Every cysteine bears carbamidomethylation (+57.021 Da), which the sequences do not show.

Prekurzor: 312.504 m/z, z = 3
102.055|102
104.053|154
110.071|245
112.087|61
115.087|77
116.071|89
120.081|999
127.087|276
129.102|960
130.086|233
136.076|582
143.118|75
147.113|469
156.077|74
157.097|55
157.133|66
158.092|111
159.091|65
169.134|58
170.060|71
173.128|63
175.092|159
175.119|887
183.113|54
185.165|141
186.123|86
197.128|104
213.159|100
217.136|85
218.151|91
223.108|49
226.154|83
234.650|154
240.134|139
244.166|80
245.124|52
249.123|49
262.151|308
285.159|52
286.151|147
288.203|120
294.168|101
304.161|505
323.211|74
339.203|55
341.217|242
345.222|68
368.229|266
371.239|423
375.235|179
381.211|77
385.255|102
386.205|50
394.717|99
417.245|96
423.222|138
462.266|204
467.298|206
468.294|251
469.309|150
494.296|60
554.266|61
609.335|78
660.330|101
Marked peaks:
175.119 → y(1) +R
304.161 → y(2) +E
417.245 → y(3) +L
660.330 → y(5) +NE
394.717 → y(6) 2+ +K
158.092 → y(1)-NH3
286.151 → y(2)-H2O
386.205 → y(6)-NH3 2+
102.055 → E immonium
112.087 → R-NH3 immonium
120.081 → F immonium
Suggested sequence: FKNELER
P(correct): 0.98
Calculated monoisotopic mass: 934.4872 Da | Share of listed intensity explained: 28% | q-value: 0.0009
Apparently also in the isolation window: KPAAVPPVR [z=3] - b(2) 226.154, b(4) 368.229, y(3) 371.239, b(5) 467.298, y(4) 468.294

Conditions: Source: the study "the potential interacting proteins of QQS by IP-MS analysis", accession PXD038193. Source species: Arabidopsis thaliana. Experimental condition: material: anthers; time: flower stage 12-15; genotype: QQS overexpression (35S:QQS-Flag); extract: anti-FLAG immunoprecipitation. Protein cleavage by trypsin. The mass spectrometer used was LTQ, with HCD as the fragmentation method.